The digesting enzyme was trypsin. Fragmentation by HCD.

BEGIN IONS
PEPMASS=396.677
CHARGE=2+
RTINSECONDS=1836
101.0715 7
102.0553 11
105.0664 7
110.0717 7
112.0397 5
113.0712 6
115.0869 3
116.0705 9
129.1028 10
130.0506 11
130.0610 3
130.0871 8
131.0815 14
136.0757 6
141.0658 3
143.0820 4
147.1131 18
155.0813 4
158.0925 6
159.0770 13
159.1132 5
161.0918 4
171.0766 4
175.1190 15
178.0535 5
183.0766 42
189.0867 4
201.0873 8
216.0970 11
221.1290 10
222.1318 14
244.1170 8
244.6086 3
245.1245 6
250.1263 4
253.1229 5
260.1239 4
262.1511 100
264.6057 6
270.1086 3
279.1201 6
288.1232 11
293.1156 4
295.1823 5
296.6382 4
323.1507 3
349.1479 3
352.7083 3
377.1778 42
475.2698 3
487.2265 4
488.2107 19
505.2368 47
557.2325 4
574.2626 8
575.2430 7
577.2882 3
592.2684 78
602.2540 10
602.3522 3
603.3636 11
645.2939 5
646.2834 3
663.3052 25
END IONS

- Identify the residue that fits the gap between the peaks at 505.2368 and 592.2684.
  The distance between the peaks is 87.0316, which fits the residue mass of serine (S), 87.0320.

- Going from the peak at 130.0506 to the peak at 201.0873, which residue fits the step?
  A difference of 71.0367 is observed; it matches alanine (A), residue mass 71.0371.

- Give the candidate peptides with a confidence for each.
  #1 [+42.0106]-SASQDSR: 0.99

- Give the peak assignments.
  175.12,y1
262.15,y2
377.18,y3
505.24,y4
253.12,y4^2
592.27,y5
296.64,y5^2
663.31,y6
130.05,b1
201.09,b2
158.09,y1-NH3
245.12,y2-NH3
487.23,y4-H2O
488.21,y4-NH3
244.12,y4-H2O^2
244.61,y4-NH3^2
574.26,y5-H2O
575.24,y5-NH3
645.29,y6-H2O
646.28,y6-NH3
323.15,y6-H2O^2
183.08,b2-H2O
270.11,b3-H2O
102.06,a1
260.12,a3
131.08,internal-AS-CO
141.07,internal-AS-H2O
159.08,internal-AS
216.10,internal-SQ
101.07,imm Q

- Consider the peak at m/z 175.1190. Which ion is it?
  m/z 175.1190 is y1: the last residue (R), charge 1+.

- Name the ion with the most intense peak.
  The ion y2 gives the peak at m/z 262.1511; it corresponds to the last 2 residues (SR), charge 1+.